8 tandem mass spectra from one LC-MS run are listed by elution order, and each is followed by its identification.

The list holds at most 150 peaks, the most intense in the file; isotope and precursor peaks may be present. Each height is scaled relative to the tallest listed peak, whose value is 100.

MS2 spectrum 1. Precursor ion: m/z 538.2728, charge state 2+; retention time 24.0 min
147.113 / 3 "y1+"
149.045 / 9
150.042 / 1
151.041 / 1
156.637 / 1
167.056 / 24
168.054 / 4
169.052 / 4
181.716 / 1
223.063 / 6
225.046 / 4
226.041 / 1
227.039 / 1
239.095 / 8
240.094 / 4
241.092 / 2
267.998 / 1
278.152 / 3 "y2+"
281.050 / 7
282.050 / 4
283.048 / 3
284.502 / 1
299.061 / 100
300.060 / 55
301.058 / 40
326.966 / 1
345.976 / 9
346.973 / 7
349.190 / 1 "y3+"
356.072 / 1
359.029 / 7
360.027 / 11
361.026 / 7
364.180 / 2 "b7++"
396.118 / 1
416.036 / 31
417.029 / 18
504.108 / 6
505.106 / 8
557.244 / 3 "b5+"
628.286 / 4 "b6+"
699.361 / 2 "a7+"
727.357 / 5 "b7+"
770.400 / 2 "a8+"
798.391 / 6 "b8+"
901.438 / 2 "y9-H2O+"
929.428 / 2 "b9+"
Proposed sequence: RMGPDAVAMK 0.90
Modified residues: none

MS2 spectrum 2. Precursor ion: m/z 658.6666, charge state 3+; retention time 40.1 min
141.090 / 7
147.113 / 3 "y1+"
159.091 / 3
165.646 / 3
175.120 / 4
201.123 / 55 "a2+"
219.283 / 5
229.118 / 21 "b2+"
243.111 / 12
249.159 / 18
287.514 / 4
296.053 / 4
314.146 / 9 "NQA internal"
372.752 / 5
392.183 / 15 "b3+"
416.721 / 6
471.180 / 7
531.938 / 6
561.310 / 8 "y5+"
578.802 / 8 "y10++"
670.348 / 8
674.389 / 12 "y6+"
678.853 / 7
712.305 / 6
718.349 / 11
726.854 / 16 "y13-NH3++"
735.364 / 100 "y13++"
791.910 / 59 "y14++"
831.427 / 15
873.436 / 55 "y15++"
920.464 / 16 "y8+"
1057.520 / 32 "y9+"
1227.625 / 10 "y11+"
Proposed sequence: DLYINQAVHMDISGNRK 0.99
Modified residues: none

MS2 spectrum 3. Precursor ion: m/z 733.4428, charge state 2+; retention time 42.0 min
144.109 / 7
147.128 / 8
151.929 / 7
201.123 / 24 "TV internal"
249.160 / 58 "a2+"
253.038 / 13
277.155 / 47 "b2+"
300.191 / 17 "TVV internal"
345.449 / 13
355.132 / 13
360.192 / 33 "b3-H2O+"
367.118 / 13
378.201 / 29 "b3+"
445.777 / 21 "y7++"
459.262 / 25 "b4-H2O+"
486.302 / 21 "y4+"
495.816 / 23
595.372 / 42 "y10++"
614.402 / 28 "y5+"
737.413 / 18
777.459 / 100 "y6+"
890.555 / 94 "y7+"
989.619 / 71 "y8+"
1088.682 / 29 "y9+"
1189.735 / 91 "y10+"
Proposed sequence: YITVVLYKPLTR 0.99
Modified residues: none

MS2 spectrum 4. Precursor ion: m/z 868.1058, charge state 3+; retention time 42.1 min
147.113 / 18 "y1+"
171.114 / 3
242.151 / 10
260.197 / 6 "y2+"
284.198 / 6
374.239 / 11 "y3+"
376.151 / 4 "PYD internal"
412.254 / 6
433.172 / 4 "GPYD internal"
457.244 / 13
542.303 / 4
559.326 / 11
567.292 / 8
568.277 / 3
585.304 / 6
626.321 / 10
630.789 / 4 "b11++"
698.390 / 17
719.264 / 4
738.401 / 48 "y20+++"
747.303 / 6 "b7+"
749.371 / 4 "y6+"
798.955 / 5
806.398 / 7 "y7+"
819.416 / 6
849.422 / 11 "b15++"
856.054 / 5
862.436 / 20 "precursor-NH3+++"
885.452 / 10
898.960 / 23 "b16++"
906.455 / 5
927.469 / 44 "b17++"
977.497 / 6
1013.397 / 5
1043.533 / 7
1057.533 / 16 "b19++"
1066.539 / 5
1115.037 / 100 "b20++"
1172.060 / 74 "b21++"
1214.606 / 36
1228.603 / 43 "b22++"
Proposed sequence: [Gln->pyro-Glu]-QYDGSGRPYPRPLVQVGPYDNLK 0.90
Modified residues: cyclisation to pyroglutamate on the N-terminus

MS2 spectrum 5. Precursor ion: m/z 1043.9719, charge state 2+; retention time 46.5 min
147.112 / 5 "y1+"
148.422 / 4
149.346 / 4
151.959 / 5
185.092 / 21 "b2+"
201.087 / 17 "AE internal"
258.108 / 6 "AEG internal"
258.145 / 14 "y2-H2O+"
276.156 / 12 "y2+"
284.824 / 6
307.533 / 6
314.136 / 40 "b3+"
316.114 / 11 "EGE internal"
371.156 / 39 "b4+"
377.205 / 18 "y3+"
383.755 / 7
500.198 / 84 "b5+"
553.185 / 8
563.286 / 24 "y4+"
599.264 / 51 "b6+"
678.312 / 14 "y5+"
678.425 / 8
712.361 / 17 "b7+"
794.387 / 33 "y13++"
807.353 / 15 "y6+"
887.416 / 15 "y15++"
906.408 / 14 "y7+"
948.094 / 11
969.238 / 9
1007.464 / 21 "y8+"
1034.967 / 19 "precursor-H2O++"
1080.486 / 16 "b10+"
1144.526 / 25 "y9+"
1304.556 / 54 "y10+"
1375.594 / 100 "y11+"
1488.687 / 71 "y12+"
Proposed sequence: [Acetyl]-AAEGEVIAC[Carbamidomethyl]HTVEDWTEK 0.99
Modified residues: acetylation on the N-terminus and carbamidomethylation on C9
Species: Arabidopsis thaliana

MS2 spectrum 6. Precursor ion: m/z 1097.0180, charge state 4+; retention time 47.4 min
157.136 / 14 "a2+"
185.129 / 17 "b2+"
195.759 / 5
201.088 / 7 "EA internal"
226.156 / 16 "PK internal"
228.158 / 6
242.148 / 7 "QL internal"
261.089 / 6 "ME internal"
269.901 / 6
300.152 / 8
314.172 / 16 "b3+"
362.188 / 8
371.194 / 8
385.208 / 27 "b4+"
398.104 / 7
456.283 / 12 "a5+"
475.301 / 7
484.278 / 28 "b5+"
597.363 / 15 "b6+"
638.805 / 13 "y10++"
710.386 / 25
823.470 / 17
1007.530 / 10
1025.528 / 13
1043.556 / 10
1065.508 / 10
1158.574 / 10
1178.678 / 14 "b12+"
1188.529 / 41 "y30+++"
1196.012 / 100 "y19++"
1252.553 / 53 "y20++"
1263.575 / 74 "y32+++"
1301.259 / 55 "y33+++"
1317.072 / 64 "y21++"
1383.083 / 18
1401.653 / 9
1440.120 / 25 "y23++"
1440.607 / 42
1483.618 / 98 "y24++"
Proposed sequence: ALEAVLPKPSTAQLSDMEIDEC[Carbamidomethyl]EETTLHDVNIEDEMRR 0.90
Modified residues: carbamidomethylation on C22

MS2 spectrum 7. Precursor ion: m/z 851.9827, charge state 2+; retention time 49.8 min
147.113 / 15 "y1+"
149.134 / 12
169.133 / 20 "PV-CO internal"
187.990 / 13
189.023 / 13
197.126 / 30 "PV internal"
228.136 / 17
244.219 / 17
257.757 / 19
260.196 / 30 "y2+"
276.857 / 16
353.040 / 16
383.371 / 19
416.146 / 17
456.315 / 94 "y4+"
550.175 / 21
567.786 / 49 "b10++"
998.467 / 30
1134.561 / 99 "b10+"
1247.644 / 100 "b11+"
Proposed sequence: RFAGLSEIMEIPVLK 0.90
Modified residues: none
Species: Arabidopsis thaliana

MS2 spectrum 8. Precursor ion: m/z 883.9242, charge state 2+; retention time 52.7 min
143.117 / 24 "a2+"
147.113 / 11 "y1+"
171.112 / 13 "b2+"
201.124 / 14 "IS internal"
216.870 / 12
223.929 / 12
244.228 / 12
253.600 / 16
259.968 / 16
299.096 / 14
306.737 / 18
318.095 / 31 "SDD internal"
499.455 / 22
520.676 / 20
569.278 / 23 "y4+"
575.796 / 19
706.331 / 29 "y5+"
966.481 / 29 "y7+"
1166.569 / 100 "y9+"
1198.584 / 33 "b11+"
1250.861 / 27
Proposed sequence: GISDDLAEFLHQYMK 0.90
Modified residues: none

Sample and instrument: Organism of origin: Arabidopsis thaliana. Proteins were cut into peptides with trypsin.